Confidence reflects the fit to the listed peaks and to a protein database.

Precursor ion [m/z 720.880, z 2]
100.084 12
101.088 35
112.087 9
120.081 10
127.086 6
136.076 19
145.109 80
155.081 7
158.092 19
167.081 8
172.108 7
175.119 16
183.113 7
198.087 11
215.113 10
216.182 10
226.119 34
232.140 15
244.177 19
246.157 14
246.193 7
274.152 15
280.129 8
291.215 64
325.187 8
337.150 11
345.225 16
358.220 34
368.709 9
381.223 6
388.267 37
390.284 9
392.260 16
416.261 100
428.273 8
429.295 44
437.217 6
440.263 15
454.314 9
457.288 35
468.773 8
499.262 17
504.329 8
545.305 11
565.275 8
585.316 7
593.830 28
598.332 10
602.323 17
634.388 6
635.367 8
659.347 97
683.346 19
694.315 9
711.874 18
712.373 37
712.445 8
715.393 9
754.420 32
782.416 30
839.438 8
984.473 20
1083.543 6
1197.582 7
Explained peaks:
| m/z | ion |
|---|---|
| 112.087 | imm R-NH3 |
| 145.109 | whole tag |
| 158.092 | y1-NH3 |
| 175.119 | y1 |
| 215.113 | y2-NH3 |
| 216.182 | a1 |
| 232.140 | y2 |
| 244.177 | b1 |
| 345.225 | y3 |
| 358.220 | b2 |
| 416.261 | y4 |
| 429.295 | a3 |
| 440.263 | b3-NH3 |
| 457.288 | b3 |
| 545.305 | y5 |
| 602.323 | y6 |
| 659.347 | y7 |
| 683.346 | b5 |
| 711.874 | precursor-H2O²⁺ |
| 712.373 | precursor-NH3²⁺ |
| 754.420 | a6 |
| 782.416 | b6 |
| 839.438 | b7 |
| 984.473 | y10 |
| 1083.543 | y11 |
| 1197.582 | y12 |
Leading candidate: (+144.10)-VNVD(-18.01)EVGGEALGR, 0.50; or (+144.10)-VNVDE(-18.01)VGGEALGR, 0.35
Same sequence; the site is what is uncertain.
Protein match: Hemoglobin subunit beta (HBB, P68871); Neutral mass: 1439.745 Da

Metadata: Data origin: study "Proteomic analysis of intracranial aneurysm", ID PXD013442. This one is from Homo sapiens. Sample details: material: brain vessel tissue; groups in itraq mix: control and three intracranial aneurysm subgroups (pooled). The protein sample was treated with trypsin for digestion. Precursors were fragmented using HCD; instrument: LTQ Orbitrap.